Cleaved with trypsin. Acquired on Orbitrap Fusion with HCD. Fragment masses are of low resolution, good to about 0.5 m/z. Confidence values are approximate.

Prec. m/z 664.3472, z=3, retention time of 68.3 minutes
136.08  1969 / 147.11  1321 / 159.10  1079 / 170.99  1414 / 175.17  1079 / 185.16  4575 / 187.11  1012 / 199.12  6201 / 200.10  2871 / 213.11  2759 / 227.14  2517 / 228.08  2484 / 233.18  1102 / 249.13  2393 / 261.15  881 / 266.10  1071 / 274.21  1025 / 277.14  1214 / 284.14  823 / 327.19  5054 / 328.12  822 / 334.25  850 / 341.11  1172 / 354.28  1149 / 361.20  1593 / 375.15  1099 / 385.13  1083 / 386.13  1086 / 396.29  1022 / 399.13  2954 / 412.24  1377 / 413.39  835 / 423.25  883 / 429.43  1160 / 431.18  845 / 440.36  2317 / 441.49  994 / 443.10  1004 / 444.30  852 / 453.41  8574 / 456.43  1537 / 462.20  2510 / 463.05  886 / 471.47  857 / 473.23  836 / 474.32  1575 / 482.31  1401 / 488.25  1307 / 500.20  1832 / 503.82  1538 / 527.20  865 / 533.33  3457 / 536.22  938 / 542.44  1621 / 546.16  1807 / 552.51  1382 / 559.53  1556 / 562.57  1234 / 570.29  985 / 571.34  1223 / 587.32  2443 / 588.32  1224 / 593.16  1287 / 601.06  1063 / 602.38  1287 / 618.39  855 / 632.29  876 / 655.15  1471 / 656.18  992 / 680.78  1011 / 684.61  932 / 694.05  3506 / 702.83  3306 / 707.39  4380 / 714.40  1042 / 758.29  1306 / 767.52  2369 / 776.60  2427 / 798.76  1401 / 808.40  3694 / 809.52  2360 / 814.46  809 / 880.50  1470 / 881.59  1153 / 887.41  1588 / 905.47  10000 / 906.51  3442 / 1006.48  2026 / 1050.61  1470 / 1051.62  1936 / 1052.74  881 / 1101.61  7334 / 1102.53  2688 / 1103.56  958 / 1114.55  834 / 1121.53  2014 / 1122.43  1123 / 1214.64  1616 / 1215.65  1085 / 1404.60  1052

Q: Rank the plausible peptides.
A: VLNIFPSVDTPTC(+71.04)ATSVR
How sure: highly likely
Not ruled out: none found

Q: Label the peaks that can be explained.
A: 175.17 [y1]; 185.16 [a2]; 213.11 [b2]; 274.21 [y2]; 327.19 [b3]; 361.20 [y3]; 423.25 [b4-NH3]; 440.36 [b4]; 453.41 [y8^2]; 462.20 [y4]; 463.05 [y4 13C]; 503.82 [y9^2]; 533.33 [y5]; 570.29 [b5-NH3]; 587.32 [b5]; 588.32 [b5 13C]; 694.05 [y13-H2O^2]; 702.83 [y13^2]; 707.39 [y6]; 776.60 [y14^2]; 808.40 [y7]; 809.52 [y7 13C]; 887.41 [y8-H2O]; 905.47 [y8]; 906.51 [y8 13C]; 1006.48 [y9]; 1121.53 [y10]; 1122.43 [y10 13C]; 1404.60 [y13]

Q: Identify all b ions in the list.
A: b2, b3, b4 and b5.

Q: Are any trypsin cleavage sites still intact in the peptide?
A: Zero missed sites.